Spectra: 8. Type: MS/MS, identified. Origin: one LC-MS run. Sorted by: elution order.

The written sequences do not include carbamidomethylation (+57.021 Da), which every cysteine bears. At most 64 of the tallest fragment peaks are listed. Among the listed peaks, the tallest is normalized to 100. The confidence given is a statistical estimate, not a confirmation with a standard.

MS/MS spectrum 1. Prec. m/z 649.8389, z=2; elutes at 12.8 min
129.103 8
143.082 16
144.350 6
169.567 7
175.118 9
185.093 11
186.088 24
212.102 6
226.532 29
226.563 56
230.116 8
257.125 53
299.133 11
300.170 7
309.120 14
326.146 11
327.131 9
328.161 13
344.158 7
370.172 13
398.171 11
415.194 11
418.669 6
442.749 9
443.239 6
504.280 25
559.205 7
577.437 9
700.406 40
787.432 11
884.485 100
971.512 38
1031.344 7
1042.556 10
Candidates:
  AANASPSPVTQQK (very high)
Fragment matches: y4 = 504.280, y6 = 700.406, y7 = 787.432, y8 = 884.485, y8^2 = 442.749, y9 = 971.512, y10 = 1042.556, b2 = 143.082, b3 = 257.125, b4 = 328.161, b5 = 415.194, y1-18 = 129.103, b5-17 = 398.171, int SP = 185.093, int AN = 186.088, int TQ-18 = 212.102, int TQ = 230.116, int ANAS = 344.158, int NASP = 370.172

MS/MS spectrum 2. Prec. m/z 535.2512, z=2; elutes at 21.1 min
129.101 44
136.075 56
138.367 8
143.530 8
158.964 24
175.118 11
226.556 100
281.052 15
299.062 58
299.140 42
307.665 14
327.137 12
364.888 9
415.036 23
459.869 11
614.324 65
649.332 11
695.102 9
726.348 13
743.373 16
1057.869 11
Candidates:
  YYEPGSPTR (high)
Fragment matches: y1 = 175.118, y6 = 614.324, y6^2 = 307.665, y7 = 743.373, b2 = 327.137, y7-17 = 726.348, a2 = 299.140, immonium Y = 136.075

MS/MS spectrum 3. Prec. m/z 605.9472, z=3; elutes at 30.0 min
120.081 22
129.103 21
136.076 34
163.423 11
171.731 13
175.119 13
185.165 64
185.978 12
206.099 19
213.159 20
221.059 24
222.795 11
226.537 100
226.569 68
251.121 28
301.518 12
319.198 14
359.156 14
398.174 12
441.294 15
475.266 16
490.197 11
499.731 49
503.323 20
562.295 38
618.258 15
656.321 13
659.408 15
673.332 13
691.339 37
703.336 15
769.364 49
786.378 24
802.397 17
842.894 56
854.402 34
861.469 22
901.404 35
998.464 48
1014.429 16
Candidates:
  MFNRPGVCYESAQTR (very high)
Fragment matches: y1 = 175.119, y4 = 475.266, y5 = 562.295, y6 = 691.339, y7 = 854.402, y8 = 1014.429, y13^2 = 769.364, y14^2 = 842.894, b6 = 703.336, b7 = 802.397, y6-18 = 673.332, a2 = 251.121, immonium F = 120.081, immonium Y = 136.076

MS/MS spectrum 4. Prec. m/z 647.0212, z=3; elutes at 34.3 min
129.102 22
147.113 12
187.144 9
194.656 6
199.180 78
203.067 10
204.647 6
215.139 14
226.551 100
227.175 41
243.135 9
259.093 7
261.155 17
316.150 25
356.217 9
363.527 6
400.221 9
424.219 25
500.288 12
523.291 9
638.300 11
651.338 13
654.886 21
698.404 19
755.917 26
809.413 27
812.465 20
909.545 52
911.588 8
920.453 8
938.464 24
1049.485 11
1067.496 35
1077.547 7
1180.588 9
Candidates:
  SDILDSPSSKPALKPEVR (high)
Fragment matches: y4 = 500.288, y8 = 909.545, y12^2 = 654.886, y13^2 = 698.404, y14^2 = 755.917, y15^2 = 812.465, b2 = 203.067, b3 = 316.150, b12-18 = 1180.588, int PSSK = 400.221
Likely also present: LLEEGTGAVYNK, 2+, precursor 647.34. Ions: y1 = 147.113, b2 = 227.175, y2 = 261.155, b3 = 356.217, y3 = 424.219, y4 = 523.291, y8 = 809.413, y9 = 938.464, y10 = 1067.496

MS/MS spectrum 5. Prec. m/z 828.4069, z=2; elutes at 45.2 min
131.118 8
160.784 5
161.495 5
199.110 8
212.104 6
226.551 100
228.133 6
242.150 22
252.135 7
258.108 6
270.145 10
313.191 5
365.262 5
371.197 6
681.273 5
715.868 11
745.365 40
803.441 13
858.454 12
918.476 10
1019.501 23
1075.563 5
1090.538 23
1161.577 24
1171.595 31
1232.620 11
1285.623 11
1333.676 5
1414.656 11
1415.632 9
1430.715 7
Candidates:
  IQENPSEIPTGSMPR (high)
Fragment matches: y7 = 745.365, y8 = 858.454, y11 = 1171.595, y12 = 1285.623, y13 = 1414.656, b2 = 242.150, b3 = 371.197

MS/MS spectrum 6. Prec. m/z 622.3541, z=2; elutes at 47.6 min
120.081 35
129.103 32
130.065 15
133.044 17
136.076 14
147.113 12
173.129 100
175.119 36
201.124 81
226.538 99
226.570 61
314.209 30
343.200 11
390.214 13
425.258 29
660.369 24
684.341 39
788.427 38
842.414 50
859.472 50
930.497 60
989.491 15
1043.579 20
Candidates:
  SILAAQEVVASR (very high)
Fragment matches: y1 = 175.119, y6 = 660.369, y7 = 788.427, y8 = 859.472, y9 = 930.497, y10 = 1043.579, b2 = 201.124, b3 = 314.209, a2 = 173.129

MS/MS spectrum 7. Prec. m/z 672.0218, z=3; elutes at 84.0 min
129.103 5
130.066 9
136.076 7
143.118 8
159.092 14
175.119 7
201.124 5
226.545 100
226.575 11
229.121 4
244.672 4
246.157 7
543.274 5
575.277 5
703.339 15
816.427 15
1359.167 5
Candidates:
  KALTWGLQNWLQEAEAR (high)
Fragment matches: y1 = 175.119, y2 = 246.157, y5 = 575.277, y6 = 703.339, y7 = 816.427, immonium W = 159.092

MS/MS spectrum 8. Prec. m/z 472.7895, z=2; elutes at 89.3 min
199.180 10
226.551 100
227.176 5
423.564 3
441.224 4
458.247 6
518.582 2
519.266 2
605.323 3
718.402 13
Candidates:
  LLLFPWR (very high)
Fragment matches: y3 = 458.247, y4 = 605.323, y5 = 718.402, b2 = 227.176, y3-17 = 441.224, a2 = 199.180

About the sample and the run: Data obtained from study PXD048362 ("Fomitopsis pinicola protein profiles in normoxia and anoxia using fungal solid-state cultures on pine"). Sample: Fomitopsis pinicola. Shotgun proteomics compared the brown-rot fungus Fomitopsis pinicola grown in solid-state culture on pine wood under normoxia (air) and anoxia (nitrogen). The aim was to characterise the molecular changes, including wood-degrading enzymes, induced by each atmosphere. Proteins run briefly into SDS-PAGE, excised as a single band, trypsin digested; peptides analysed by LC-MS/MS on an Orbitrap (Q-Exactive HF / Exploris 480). Protease: trypsin. Instrument of acquisition: Orbitrap Exploris 480.